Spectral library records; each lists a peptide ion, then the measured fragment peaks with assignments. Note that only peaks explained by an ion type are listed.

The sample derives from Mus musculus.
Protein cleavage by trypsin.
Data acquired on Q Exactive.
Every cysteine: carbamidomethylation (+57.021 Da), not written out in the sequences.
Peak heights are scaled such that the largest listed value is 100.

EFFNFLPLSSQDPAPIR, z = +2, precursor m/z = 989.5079
101.0714	2	Q immonium
102.0553	3	a1
120.0807	28	F immonium
173.1276	3	int. LS-CO
175.1188	7	y1
201.1229	5	int. LS
244.0917	4	int. QD
249.1231	5	a2
262.1178	9	int. FN
277.1160	4	b2
375.2025	2	int. NFL
406.1724	3	b3-H2O
409.1831	4	int. FFN
424.1844	2	b3
538.2339	3	b4
553.3446	46	y5
628.2918	3	int. PLSSQD
667.2883	6	b5-H2O
668.2807	3	b5-NH3
685.3062	4	b5
970.4827	9	y9
1180.6304	100	y11
1293.7072	15	y12
1440.7781	4	y13
Reliability: confident, 99%

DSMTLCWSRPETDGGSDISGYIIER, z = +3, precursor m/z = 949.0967
104.0515	11	M immonium
136.0735	3	Y immonium
175.0711	3	a2
175.1188	8	y1
203.0660	4	b2
215.0847	3	int. MT-H2O
233.0949	2	int. MT
304.1615	2	y2
316.0957	7	b3-H2O
334.1062	3	b3
417.1434	14	b4-H2O
417.2414	3	y3
435.1537	8	b4
530.2254	5	b5-H2O
530.3271	4	y4
590.2470	3	int. CWSR
693.3929	3	y5
837.4451	34	y7
976.4702	4	y18²⁺
1065.5558	8	y9
1137.4808	11	b9
1152.5920	4	y10
1209.6096	3	y11
1266.6307	21	y12
1381.6605	3	y13
1482.7106	2	y14
1708.7983	10	y16
1846.8777	5	y17-H2O
1864.8994	19	y17
1933.9160	3	y18-H2O
1951.9325	36	y18
2119.9944	6	y19-H2O
2138.0122	53	y19
2280.0298	17	y20-H2O
2298.0432	100	y20
2393.1172	4	y21-H2O
2411.1257	48	y21
2494.1555	8	y22-H2O
2512.1765	28	y22
2643.2122	3	y23
Reliability: confident, 99%